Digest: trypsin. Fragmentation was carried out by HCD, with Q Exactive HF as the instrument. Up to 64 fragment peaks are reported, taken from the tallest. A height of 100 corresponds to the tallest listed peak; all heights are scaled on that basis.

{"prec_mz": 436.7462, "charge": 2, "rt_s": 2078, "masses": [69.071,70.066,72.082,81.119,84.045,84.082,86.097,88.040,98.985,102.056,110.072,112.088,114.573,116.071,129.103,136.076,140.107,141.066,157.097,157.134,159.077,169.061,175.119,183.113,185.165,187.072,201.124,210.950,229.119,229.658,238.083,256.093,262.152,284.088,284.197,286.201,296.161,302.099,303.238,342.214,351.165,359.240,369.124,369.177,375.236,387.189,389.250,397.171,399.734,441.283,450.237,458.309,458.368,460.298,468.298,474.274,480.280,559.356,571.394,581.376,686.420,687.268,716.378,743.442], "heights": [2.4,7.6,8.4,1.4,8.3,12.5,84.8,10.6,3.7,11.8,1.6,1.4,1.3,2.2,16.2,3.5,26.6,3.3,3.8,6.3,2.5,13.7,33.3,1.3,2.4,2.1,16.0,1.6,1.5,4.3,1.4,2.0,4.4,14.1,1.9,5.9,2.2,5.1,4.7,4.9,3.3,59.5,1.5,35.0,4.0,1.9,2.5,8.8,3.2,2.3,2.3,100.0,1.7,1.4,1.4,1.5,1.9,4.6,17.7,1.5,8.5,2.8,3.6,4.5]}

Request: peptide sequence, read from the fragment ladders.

The 2+ precursor at m/z 436.7462 corresponds to a neutral mass of 871.478 Da.

y series (read from the C-terminus; start 19.018, water plus a proton):
y1 175.119: +156.101 = R
y(n) 359.240: +184.121 = a mass that would fit A + L/I
y(n) 458.309: +99.069 = V
y(n) 571.394: +113.085 = L/I
y(n) 686.420: +115.026 = D
y(n) 743.442: +57.022 = G
From: last y ion; to: whole peptide (MH+); difference: 129.04 = E

b ladder, starting at 1.007 for a proton, read from the N-terminus:
b(n) 187.072: +186.065 = a mass that would fit W, or A + D, or E + G
b(n) 302.099: +115.027 = D

That gives EGDLV<184.121>R; these steps do not settle the rest. Each L may be isoleucine.

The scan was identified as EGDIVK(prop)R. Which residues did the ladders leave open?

- K(prop): calculated 184.121, observed 184.121
The peptide's calculated mass is 871.476 Da.

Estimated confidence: 0.90
Ion assignments: 72.08 [imm(V)], 84.05 [imm(E-H2O)], 86.10 [imm(L/I)], 88.04 [imm(D)], 102.06 [a1], 112.09 [imm(R-NH3)], 159.08 [a2], 169.06 [b2-H2O], 175.12 [y1], 187.07 [b2], 201.12 [internal DI-CO], 229.12 [internal DI], 284.09 [b3-H2O], 284.20 [internal VK(prop)], 286.20 [y4 2+], 302.10 [b3], 342.21 [y2-NH3], 359.24 [y2], 397.17 [b4-H2O], 441.28 [y3-NH3], 458.31 [y3], 571.39 [y4], 686.42 [y5], 743.44 [y6]